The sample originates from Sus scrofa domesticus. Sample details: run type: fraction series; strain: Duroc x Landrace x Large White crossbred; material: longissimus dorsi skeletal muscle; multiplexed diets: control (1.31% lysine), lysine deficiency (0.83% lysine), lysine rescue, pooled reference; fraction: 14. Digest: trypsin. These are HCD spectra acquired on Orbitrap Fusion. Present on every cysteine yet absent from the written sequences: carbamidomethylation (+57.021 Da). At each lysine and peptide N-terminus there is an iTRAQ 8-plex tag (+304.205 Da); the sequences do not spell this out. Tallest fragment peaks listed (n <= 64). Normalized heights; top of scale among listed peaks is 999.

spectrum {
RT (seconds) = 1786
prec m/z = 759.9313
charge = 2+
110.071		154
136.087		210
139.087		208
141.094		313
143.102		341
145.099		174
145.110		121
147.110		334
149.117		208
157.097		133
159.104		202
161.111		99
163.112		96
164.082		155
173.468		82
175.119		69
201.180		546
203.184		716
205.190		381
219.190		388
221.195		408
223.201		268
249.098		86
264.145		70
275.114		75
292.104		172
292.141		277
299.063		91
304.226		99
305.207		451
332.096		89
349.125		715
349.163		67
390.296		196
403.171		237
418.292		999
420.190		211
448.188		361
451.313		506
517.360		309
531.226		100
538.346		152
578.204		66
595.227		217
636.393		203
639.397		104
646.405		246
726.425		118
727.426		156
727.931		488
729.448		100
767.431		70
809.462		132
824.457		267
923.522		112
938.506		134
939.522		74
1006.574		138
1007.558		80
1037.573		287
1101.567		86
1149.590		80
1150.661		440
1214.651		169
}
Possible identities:
* IVEM[Oxidation]STSK (confidence 0.99)
Modified residues: oxidation on M4; Chemical formula: C51[13C]14H115N15[15N]2O21S; Monoisotopic mass: 1517.8585 Da; Precursor mass error: -6.8 ppm; Backbone bonds with an ion: 7 of 7
Explained peaks: {"305.207": "intact tag", "390.296": "a_1", "418.292": "b_1", "451.313": "y_1", "517.360": "b_2", "538.346": "y_2", "639.397": "y_3", "646.405": "b_3", "726.425": "y_4", "727.931": "p-CH4SO^2", "809.462": "y_5-CH4SO", "938.506": "y_6-CH4SO", "1037.573": "y_7-CH4SO", "1101.567": "y_7"}